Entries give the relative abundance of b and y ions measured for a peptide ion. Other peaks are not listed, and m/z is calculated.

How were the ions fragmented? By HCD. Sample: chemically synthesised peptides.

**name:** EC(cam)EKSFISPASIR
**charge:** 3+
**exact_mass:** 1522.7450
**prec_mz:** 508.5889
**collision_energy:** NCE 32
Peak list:
175.119 | 7 (y1) / 272.166 | 52 (y5++) / 288.203 | 2 (y2) /
290.081 | 4 (b2) / 315.682 | 10 (y6++) / 375.235 | 15 (y3) /
419.123 | 2 (b3) / 446.272 | 31 (y4) / 543.325 | 100 (y5) /
630.357 | 55 (y6) / 634.250 | 3 (b5) / 675.324 | 2 (b12++) /
743.441 | 5 (y7) / 781.319 | 8 (b6) / 894.403 | 2 (b7) /
977.541 | 1 (y9)

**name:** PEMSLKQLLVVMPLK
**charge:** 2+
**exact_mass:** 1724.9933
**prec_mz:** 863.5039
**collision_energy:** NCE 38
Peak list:
147.113 | 41 (y1) / 227.103 | 79 (b2) / 260.197 | 30 (y2) /
357.250 | 100 (y3) / 358.143 | 20 (b3) / 445.175 | 25 (b4) /
488.290 | 32 (y4) / 558.259 | 15 (b5) / 587.359 | 11 (y5) /
686.354 | 10 (b6) / 814.413 | 10 (b7) / 927.497 | 11 (b8) /
1040.581 | 16 (b9) / 1139.649 | 12 (b10)

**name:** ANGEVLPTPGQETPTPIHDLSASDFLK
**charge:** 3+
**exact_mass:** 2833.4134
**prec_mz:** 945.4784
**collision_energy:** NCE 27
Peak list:
147.113 | 4 (y1) / 186.087 | 7 (b2) / 243.109 | 5 (b3) /
372.151 | 7 (b4) / 407.265 | 4 (y3) / 471.220 | 12 (b5) /
584.304 | 11 (b6) / 671.854 | 2 (y12++) / 782.404 | 2 (b8) /
821.428 | 2 (y15++) / 880.477 | 2 (y8) / 936.479 | 9 (b10) /
978.489 | 4 (y18++) / 995.504 | 4 (y9) / 1027.016 | 47 (y19++) /
1064.537 | 4 (b11) / 1077.539 | 11 (y20++) / 1078.037 | 7 (b21++) /
1126.066 | 100 (y21++) / 1132.563 | 4 (y10) / 1182.608 | 28 (y22++) /
1232.142 | 9 (y23++) / 1342.700 | 4 (y12) / 1540.801 | 5 (y14)

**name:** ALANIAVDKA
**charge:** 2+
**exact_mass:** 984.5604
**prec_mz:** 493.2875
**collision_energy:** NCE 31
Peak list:
185.128 | 100 (b2) / 218.150 | 23 (y2) / 256.166 | 23 (b3) /
333.177 | 38 (y3) / 365.708 | 2 (y7++) / 370.208 | 41 (b4) /
432.245 | 34 (y4) / 457.769 | 3 (y9++) / 483.293 | 10 (b5) /
503.282 | 76 (y5) / 554.330 | 2 (b6) / 616.366 | 22 (y6) /
730.409 | 42 (y7) / 801.446 | 99 (y8)

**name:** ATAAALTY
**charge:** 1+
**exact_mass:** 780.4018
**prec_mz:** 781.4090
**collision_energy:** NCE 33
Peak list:
173.092 | 14 (b2) / 182.081 | 6 (y1) / 244.129 | 34 (b3) /
283.129 | 29 (y2) / 315.166 | 100 (b4) / 386.203 | 79 (b5) /
396.213 | 5 (y3) / 499.287 | 19 (b6) / 600.335 | 7 (b7)

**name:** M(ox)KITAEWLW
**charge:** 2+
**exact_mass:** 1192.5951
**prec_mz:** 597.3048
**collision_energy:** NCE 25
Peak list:
205.097 | 83 (y1) / 276.138 | 4 (b2) / 318.181 | 35 (y2) /
389.222 | 6 (b3) / 438.718 | 25 (b7++) / 490.269 | 4 (b4) /
495.260 | 14 (b8++) / 504.261 | 5 (y3) / 561.307 | 4 (b5) /
690.349 | 32 (b6) / 876.428 | 94 (b7) / 918.472 | 2 (y7) /
989.512 | 100 (b8)

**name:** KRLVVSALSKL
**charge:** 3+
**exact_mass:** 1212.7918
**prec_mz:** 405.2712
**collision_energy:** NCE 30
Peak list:
132.102 | 25 (y1) / 199.647 | 2 (b3++) / 230.660 | 10 (y4++) /
249.182 | 32 (b4++) / 260.197 | 63 (y2) / 266.179 | 5 (y5++) /
298.716 | 24 (b5++) / 309.695 | 8 (y6++) / 342.232 | 8 (b6++) /
347.229 | 100 (y3) / 377.750 | 17 (b7++) / 398.287 | 13 (b3) /
434.292 | 6 (b8++) / 460.313 | 81 (y4) / 477.808 | 5 (b9++) /
497.356 | 98 (b4) / 531.350 | 52 (y5) / 541.856 | 6 (b10++) /
543.356 | 3 (y10++) / 596.424 | 38 (b5) / 618.382 | 92 (y6) /
683.456 | 11 (b6) / 717.451 | 10 (y7) / 754.493 | 29 (b7) /
867.577 | 17 (b8) / 954.609 | 6 (b9)

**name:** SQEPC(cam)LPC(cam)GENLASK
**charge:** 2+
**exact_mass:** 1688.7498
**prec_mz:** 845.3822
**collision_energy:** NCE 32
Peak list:
147.113 | 2 (y1) / 216.098 | 37 (b2) / 234.145 | 8 (y2) /
305.182 | 6 (y3) / 345.140 | 15 (b3) / 488.232 | 6 (y9++) /
532.309 | 4 (y5) / 544.774 | 2 (y10++) / 602.224 | 2 (b5) /
673.316 | 20 (y12++) / 715.308 | 2 (b6) / 718.373 | 9 (y7) /
878.404 | 6 (y8) / 975.456 | 100 (y9) / 1088.541 | 15 (y10) /
1248.571 | 6 (y11) / 1345.624 | 37 (y12) / 1474.667 | 3 (y13)

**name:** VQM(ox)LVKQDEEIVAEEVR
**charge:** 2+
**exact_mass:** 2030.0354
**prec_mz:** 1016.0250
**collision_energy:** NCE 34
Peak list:
175.119 | 21 (y1) / 228.134 | 68 (b2) / 274.187 | 34 (y2) /
375.170 | 59 (b3) / 403.230 | 18 (y3) / 488.254 | 34 (b4) /
532.273 | 11 (y4) / 587.322 | 7 (b5) / 603.310 | 30 (y5) /
702.378 | 28 (y6) / 722.868 | 21 (y12++) / 772.402 | 6 (y13++) /
815.462 | 21 (y7) / 828.944 | 3 (y14++) / 902.461 | 7 (y15++) /
944.505 | 20 (y8) / 966.491 | 6 (y16++) / 1073.547 | 44 (y9) /
1188.574 | 57 (y10) / 1216.588 | 2 (b10) / 1316.633 | 73 (y11) /
1444.728 | 100 (y12) / 1543.796 | 37 (y13) / 1656.880 | 11 (y14)

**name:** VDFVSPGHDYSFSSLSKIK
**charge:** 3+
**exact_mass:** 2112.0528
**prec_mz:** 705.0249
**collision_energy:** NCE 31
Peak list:
147.113 | 14 (y1) / 215.103 | 38 (b2) / 260.197 | 11 (y2) /
362.171 | 39 (b3) / 388.292 | 5 (y3) / 461.239 | 3 (b4) /
475.324 | 10 (y4) / 548.271 | 4 (b5) / 588.408 | 3 (y5) /
675.440 | 7 (y6) / 706.364 | 18 (y12++) / 734.875 | 10 (y13++) /
762.472 | 12 (y7) / 783.402 | 84 (y14++) / 826.918 | 100 (y15++) /
863.391 | 3 (b16++) / 876.452 | 19 (y16++) / 909.540 | 6 (y8) /
949.986 | 29 (y17++) / 996.572 | 7 (y9) / 1007.499 | 24 (y18++) /
1159.636 | 9 (y10) / 1204.527 | 2 (b11) / 1274.663 | 8 (y11) /
1411.722 | 2 (y12) / 1468.743 | 3 (y13) / 1565.796 | 2 (y14) /
1652.828 | 2 (y15)